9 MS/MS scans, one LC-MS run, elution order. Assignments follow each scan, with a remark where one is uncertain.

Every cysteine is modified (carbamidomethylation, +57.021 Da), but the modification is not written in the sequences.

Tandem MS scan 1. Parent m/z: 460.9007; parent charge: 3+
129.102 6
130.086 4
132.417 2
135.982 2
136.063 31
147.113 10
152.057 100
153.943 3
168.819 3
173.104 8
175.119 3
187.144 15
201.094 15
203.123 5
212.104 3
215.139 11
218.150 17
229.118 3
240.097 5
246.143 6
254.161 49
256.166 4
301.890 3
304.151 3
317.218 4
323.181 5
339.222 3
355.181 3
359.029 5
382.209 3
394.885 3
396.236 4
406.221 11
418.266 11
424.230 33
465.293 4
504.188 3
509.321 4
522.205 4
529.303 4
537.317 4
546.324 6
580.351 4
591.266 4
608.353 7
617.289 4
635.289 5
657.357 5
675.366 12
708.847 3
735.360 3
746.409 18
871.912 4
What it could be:
  RPS[+79.9663]TIAEQTVAK, highly likely, 90%
  RPST[+79.9663]IAEQTVAK, less likely, 5%
Cleavages seen: 9 of 11
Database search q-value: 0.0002
Protein match: Serine/threonine-protein kinase SIK2 (SIK2, Q9H0K1)
Observed mass: 1379.680 Da
Stretches of unproven order: R1-P2, S3-T4
Ion assignments (first sequence): y1-H2O 129.102, y1-NH3 130.086, y1 147.113, int TI-CO 187.144, int TI 215.139, y2 218.150, b2 254.161, y3 317.218, b3-H3PO4 323.181, y4 418.266, b4-H3PO4 424.230, b4 522.205, y5-NH3 529.303, b5-H3PO4 537.317, y5 546.324, b6-H3PO4 608.353, b5 635.289, y6-H2O 657.357, y6 675.366, y7 746.409

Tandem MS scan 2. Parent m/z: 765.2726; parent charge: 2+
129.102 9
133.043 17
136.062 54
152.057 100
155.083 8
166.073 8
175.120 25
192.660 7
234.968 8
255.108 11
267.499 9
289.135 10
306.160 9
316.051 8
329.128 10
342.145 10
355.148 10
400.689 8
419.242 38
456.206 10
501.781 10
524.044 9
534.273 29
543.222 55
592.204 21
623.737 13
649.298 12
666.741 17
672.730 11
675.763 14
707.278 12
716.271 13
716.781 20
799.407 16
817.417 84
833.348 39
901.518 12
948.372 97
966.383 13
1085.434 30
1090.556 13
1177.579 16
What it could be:
  VSCHDS[+79.9663]DDDIMR, almost certain, 99%
Cleavages seen: 6 of 11
Protein match: Nucleolar protein 8 (NOL8, Q76FK4)
Observed mass: 1528.531 Da
Stretches of unproven order: V1-C3, H4-D7
Ion assignments: immonium C(cam) 133.043, y1 175.120, y2-NH3 289.135, y2 306.160, b3-H2O 329.128, y3 419.242, y4 534.273, y9-H3PO4(2+) 543.222, y9(2+) 592.204, y5 649.298, y11-H3PO4(2+) 666.741, precursor-H3PO4(2+) 716.271, y7-H3PO4 833.348, y8-H3PO4 948.372, y9-H3PO4 1085.434

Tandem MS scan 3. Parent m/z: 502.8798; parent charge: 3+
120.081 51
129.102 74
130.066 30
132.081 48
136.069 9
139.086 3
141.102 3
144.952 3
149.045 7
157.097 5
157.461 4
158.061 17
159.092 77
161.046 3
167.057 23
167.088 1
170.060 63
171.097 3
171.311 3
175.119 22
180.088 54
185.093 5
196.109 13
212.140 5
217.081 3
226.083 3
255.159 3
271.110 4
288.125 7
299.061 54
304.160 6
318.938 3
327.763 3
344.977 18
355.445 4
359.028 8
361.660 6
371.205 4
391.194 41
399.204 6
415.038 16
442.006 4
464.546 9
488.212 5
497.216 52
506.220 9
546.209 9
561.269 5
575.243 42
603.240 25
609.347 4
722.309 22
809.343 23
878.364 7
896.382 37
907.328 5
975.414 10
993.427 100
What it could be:
  WTKPSSFS[+79.9663]DSER, almost certain, 99%
Cleavages seen: 6 of 11
Protein match: LEM domain-containing protein 2 (LEMD2, Q8NC56)
Observed mass: 1505.618 Da
Stretches of unproven order: W1-K3, P4-S5, S6-S8
Ion assignments: immonium F 120.081, int PS-CO 157.097, immonium W 159.092, y1 175.119, int PS 185.093, int SE 217.081, y5-H3PO4(2+) 288.125, y2 304.160, y6-H3PO4(2+) 361.660, y3 391.194, b3-NH3 399.204, y4-H2O 488.212, y9-H3PO4(2+) 497.216, y4 506.220, y9(2+) 546.209, y10-H3PO4(2+) 561.269, y5-H3PO4 575.243, y6-H3PO4 722.309, y7-H3PO4 809.343, y8-H3PO4 896.382, y7 907.328, y9-H3PO4 993.427

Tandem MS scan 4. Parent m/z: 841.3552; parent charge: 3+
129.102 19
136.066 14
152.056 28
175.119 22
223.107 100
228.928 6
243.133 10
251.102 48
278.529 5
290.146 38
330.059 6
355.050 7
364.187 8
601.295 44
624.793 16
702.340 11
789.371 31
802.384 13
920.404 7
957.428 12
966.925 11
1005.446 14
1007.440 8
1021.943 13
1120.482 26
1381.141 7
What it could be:
  SYLEGS[+79.9663]SDNQLKDSESTPVDDR, about even, 55%
  SYLEGSS[+79.9663]DNQLKDSESTPVDDR, about even, 40%
Protein match: Probable ATP-dependent RNA helicase DDX20 (DDX20, Q9UHI6)
Observed mass: 2521.044 Da
Ion assignments (first sequence): y1 175.119, a2 223.107, int LE 243.133, b2 251.102, y2 290.146, b3 364.187, y5 601.295, y11(2+) 624.793, y6 702.340, y7 789.371, y14(2+) 802.384, y9 1005.446, y10 1120.482

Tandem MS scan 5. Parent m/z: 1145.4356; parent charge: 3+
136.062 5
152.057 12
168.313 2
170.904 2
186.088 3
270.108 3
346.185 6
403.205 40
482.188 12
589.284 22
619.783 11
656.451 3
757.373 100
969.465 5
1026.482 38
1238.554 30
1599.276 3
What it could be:
  GQPGPNHEEDADS[+79.9663]YENM[+15.9949]DNPDGPDPAWGGGGR, more likely than not, 70%
  GQPGPNHEEDADSY[+79.9663]ENM[+15.9949]DNPDGPDPAWGGGGR, less likely, 15%
Protein match: B-lymphocyte antigen CD19 (CD19, P15391)
Observed mass: 3433.285 Da
Ion assignments (first sequence): b2 186.088, int PDG 270.108, y4 346.185, y5 403.205, int PDGPD 482.188, y6 589.284, y13(2+) 619.783, y8 757.373, y10 969.465, y11 1026.482, y13 1238.554

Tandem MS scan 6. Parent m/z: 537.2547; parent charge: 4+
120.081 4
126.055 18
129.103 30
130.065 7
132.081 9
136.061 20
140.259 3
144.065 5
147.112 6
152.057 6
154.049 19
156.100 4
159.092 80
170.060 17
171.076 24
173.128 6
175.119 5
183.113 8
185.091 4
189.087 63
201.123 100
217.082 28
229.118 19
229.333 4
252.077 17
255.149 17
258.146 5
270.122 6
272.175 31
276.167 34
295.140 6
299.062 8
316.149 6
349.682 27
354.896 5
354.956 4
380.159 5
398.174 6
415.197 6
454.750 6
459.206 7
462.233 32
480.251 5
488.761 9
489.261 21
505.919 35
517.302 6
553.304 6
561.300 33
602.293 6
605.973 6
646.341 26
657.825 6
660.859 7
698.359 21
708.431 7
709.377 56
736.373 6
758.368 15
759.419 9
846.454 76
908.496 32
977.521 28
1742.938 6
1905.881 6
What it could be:
  SEWLDPSQKS[+79.9663]PLHVGETR, almost certain, 99%
Cleavages seen: 9 of 17
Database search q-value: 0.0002
Protein match: Transcription intermediary factor 1-alpha (TRIM24, O15164)
Observed mass: 2144.990 Da
Stretches of unproven order: S1-E2, W3-D5, P6-Q8, K9-S10, P11-L12, G15-E16
Ion assignments: immonium W 159.092, y1 175.119, int PS 185.091, a2 189.087, b2 217.082, y2 276.167, y6(2+) 349.682, int WLD 415.197, y8(2+) 454.750, y4 462.233, y9-H3PO4(2+) 489.261, y13(3+) 505.919, y10-H3PO4(2+) 553.304, y5 561.300, y10(2+) 602.293, y12-H3PO4(2+) 660.859, y6 698.359, y13-H3PO4(2+) 709.377, y13(2+) 758.368, y8 908.496, y9-H3PO4 977.521
Another precursor seems to contribute: DLSLEEIQK, charge 2, m/z 537.79; its peaks: y1 147.112, b2 229.118, b3 316.149, y4 517.302, y5 646.341, y7 846.454

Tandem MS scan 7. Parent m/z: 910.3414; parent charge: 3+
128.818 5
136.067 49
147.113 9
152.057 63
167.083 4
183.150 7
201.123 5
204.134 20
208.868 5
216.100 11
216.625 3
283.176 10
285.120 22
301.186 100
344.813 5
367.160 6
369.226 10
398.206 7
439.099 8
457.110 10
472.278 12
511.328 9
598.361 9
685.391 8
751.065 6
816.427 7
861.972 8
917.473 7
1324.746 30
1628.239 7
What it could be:
  LDS[+79.9663]SEMDHS[+79.9663]ENEDYTMSSPLPGK, less likely, 20%
  LDS[+79.9663]S[+79.9663]EMDHSENEDYTMSSPLPGK, less likely, 20%
  LDSS[+79.9663]EMDHS[+79.9663]ENEDYTMSSPLPGK, less likely, 20%
  LDS[+79.9663]SEMDHSENEDY[+79.9663]TMSSPLPGK, less likely, 10%
Observed mass: 2728.002 Da
Ion assignments (first sequence): y1 147.113, a2 201.123, y2 204.134, y3-H2O 283.176, y3 301.186, y5 511.328, y6 598.361, y7 685.391, y8 816.427, y9 917.473

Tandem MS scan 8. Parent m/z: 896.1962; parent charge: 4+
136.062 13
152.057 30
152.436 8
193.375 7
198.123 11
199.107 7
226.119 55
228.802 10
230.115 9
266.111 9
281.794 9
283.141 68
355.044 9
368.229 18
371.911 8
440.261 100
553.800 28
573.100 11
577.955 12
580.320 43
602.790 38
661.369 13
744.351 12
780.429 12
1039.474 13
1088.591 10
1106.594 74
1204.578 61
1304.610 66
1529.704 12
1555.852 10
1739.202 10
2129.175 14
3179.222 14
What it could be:
  VSGEEELHTGPPAPQGPLSVPQGLPTQSLAS[+79.9663]PPAR, about even, 60%
Observed mass: 3580.756 Da
Ion assignments: int PT 199.107, b3-H2O 226.119, int TQ 230.115, int PQG 283.141, y4 440.261, y11-H3PO4(2+) 553.800, y6-H3PO4 580.320, y11(2+) 602.790, b7 744.351, y8-H3PO4 780.429, b10 1039.474, y11-H3PO4 1106.594, y11 1204.578, b13 1304.610, b15 1529.704

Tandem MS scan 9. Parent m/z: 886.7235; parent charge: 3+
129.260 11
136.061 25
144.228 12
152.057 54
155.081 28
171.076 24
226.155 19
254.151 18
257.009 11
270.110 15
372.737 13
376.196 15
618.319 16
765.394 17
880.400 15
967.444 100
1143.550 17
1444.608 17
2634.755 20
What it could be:
  GPVPGDLSQTSEDQS[+79.9663]LSDFEISNR, less likely, 30%
  GPVPGDLS[+79.9663]QTSEDQSLSDFEISNR, less likely, 25%
  GPVPGDLSQTS[+79.9663]EDQSLSDFEISNR, less likely, 20%
  GPVPGDLSQT[+79.9663]SEDQSLSDFEISNR, less likely, 10%
Protein match: Sorting nexin-29 (SNX29, Q8TEQ0)
Observed mass: 2657.149 Da
Ion assignments (first sequence): b2 155.081, a3 226.155, b3 254.151, int PGD 270.110, y3 376.196, y5 618.319, y6 765.394, y7 880.400, y8 967.444

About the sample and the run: The sample is from Homo sapiens. Sample details: strain: Nalm-6; material: leukaemia cells isolated from co-culture; health: acute lymphoblastic leukaemia; medium: RPMI 1640 with 10% FBS; extract: phosphopeptides (TiO2 enrichment). Digestion was done with trypsin. Recorded on Q Exactive.